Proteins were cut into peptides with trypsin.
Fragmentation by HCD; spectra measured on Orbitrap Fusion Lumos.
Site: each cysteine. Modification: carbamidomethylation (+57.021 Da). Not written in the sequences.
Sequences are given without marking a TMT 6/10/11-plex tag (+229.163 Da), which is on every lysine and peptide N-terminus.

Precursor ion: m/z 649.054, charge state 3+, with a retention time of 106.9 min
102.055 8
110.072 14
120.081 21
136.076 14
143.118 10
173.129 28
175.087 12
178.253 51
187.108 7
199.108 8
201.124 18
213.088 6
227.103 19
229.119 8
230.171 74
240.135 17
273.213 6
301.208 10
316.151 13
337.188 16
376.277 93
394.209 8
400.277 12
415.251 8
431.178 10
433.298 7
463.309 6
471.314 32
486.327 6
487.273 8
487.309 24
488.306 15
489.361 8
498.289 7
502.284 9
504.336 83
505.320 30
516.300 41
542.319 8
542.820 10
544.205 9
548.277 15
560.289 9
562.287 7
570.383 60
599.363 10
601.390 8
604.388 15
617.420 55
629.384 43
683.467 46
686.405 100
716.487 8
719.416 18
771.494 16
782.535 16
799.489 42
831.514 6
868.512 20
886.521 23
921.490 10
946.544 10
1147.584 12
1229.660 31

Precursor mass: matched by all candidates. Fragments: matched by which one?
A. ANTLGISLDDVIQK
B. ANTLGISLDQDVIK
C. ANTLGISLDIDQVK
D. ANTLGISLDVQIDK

Answer: A
The number of matched b and y ions is 14 for A, 11 for B, 10 for C and 11 for D.

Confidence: 99%
Matched peaks: 173.129 [IS-CO internal] | 201.124 [IS internal] | 229.119 [LD internal] | 230.171 [cleaved tag] | 273.213 [a1] | 301.208 [b1] | 316.151 [SLD internal] | 376.277 [y1] | 415.251 [b2] | 431.178 [SLDD internal] | 486.327 [y2-H2O] | 487.309 [y2-NH3] | 488.306 [a3] | 498.289 [b3-H2O] | 504.336 [y2] | 516.300 [b3] | 601.390 [a4] | 617.420 [y3] | 629.384 [b4] | 686.405 [b5] | 716.487 [y4] | 771.494 [a6] | 799.489 [b6] | 831.514 [y5] | 868.512 [b7-H2O] | 886.521 [b7] | 946.544 [y6] | 1229.660 [b10]